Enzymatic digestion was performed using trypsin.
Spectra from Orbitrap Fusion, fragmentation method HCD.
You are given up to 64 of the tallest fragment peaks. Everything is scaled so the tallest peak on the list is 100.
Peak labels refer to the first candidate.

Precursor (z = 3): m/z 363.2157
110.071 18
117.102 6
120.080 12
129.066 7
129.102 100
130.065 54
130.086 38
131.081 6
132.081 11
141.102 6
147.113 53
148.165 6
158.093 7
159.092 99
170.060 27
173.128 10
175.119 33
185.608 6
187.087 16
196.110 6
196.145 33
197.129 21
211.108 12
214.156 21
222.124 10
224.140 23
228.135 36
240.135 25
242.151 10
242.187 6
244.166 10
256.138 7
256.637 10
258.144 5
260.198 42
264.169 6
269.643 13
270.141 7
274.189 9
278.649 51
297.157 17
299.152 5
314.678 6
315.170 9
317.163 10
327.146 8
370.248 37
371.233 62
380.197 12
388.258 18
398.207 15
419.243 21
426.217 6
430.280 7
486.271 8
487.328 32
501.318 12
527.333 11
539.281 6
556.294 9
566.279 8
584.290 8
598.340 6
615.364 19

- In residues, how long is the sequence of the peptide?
  The peptide has 10 residues.

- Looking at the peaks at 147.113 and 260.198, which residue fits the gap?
  That is a gap of 113.085, so it matches leucine or isoleucine (L/I) (residue mass 113.084).

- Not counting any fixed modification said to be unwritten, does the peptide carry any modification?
  No.

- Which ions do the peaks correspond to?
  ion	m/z
y1	147.113
y2	260.198
y4	388.258
y5	487.328
y5^2+	244.166
b2	242.187
b3	371.233
y1-H2O	129.102
y1-NH3	130.086
y4-H2O	370.248
b5-NH3	584.290
internal VAG	228.135
internal AGL	242.151

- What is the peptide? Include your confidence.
  KIETEVAGLK
Probability correct: 95%
Close rivals: -